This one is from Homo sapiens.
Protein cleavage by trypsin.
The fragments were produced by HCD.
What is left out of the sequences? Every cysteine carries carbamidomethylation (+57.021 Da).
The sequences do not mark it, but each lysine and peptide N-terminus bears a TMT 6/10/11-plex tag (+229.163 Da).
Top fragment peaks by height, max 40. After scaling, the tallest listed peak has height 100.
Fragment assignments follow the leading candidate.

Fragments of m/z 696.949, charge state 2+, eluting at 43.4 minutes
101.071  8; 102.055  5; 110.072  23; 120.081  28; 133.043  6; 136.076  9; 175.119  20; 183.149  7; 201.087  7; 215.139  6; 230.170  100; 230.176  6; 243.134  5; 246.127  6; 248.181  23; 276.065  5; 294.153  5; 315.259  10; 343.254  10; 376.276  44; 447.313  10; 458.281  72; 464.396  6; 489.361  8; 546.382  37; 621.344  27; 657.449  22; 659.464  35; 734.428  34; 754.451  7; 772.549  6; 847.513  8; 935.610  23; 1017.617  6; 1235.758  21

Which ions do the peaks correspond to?
136.076 Imm-Y | 230.170 cleaved tag | 315.259 a1 | 343.254 b1 | 376.276 y1 | 458.281 b2 | 489.361 y2 | 546.382 y3 | 621.344 b3 | 659.464 y4 | 734.428 b4 | 772.549 y5 | 847.513 b5 | 935.610 y6 | 1017.617 b7

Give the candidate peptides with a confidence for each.
LDYILGLK
Conf.: near certain, 99%